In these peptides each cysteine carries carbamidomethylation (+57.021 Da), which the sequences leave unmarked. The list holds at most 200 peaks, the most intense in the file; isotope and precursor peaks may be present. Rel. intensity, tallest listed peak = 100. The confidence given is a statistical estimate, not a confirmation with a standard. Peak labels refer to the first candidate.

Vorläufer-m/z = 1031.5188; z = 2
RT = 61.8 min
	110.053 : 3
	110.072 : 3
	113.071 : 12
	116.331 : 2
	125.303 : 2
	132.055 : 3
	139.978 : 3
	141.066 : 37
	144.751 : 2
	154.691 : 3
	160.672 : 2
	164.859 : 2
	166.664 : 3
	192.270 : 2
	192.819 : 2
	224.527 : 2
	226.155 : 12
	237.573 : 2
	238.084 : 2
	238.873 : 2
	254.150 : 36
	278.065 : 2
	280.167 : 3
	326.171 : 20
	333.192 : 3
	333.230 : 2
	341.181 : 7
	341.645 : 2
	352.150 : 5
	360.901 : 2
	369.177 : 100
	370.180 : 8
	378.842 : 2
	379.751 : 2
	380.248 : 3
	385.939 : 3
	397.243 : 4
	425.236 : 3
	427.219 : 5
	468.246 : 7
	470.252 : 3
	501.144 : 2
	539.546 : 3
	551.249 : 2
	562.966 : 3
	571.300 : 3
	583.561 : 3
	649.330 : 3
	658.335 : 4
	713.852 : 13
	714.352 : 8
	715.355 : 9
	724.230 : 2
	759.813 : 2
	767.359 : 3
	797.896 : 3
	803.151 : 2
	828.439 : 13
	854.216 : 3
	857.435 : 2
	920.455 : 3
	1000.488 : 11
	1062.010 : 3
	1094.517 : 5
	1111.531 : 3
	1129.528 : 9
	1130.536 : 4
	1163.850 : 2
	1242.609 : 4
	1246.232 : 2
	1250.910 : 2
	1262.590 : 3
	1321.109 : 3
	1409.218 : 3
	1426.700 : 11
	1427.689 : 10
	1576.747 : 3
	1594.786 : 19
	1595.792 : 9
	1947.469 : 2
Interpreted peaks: 110.07 = imm. H; 113.07 = a1; 141.07 = b1; 226.16 = a2; 254.15 = b2; 333.19 = y2; 341.18 = a3; 369.18 = b3; 370.18 = b3+i; 425.24 = internal LDVP; 427.22 = internal PSLE; 468.25 = b4; 470.25 = y3; 571.30 = y4; 658.34 = y5; 713.85 = y13²⁺; 714.35 = y13²⁺+i; 715.36 = y6; 797.90 = y15²⁺; 828.44 = y7; 1000.49 = y9; 1129.53 = y10; 1130.54 = y10+i; 1242.61 = y11; 1426.70 = y13; 1594.79 = y15; 1595.79 = y15+i
ID: (+43.01)-PLDVPAPSLEGDLGSTHWK (0.99)
Formula: C92H140N24O30; Protein match: Synemin (SYNM, O15061)

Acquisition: Organism of origin: Homo sapiens. Sample conditions: clinical group: histologically normal; time: adult; material: esophagus; extract: basic reversed-phase peptide fractionation; method: basic reversed-phase fractionation, LTQ Orbitrap Velos; fraction: 21. The peptides come from proteins digested with trypsin. Acquired with HCD fragmentation.